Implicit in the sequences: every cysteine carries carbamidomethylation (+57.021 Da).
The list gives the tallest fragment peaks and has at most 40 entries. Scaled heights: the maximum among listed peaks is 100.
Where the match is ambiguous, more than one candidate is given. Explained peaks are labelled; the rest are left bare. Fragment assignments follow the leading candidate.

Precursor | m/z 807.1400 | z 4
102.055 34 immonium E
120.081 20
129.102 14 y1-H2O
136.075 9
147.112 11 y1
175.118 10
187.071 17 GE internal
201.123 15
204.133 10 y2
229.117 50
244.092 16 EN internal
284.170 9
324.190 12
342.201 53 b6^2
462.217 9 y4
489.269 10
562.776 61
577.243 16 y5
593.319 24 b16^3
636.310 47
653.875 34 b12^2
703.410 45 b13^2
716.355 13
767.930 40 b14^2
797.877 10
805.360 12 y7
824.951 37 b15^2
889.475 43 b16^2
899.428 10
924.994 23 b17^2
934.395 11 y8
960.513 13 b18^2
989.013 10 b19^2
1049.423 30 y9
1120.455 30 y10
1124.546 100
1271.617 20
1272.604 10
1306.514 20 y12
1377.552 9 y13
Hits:
#1 KLAEIQARPEAVVENEAAGEADEDLDEEGK | secure
Precursor mass error: -0.4 ppm | Bond coverage: 17 of 29 | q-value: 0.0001
Apparently also in the isolation window: EVIFPQGDSWAVHK [z=2] - b2 (229.117) | y2 (284.170) | b4 (489.269) | y8 (899.428) | y10 (1124.546) | y11 (1271.617)

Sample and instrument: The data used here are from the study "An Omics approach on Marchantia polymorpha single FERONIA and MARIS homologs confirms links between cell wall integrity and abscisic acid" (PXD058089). Sample source (organism): Marchantia polymorpha. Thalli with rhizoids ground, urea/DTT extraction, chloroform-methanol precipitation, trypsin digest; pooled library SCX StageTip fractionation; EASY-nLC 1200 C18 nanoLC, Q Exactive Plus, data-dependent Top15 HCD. Sample details: run type: fraction series; material: thallus with rhizoids; pooled conditions: Tak-1, Tak-2, Mpfer-1, Mpmri-1; extract: strong cation exchange fractionation; fraction: SCX fraction 7. enzyme=trypsin. How were the spectra acquired? On Q Exactive Plus, using HCD.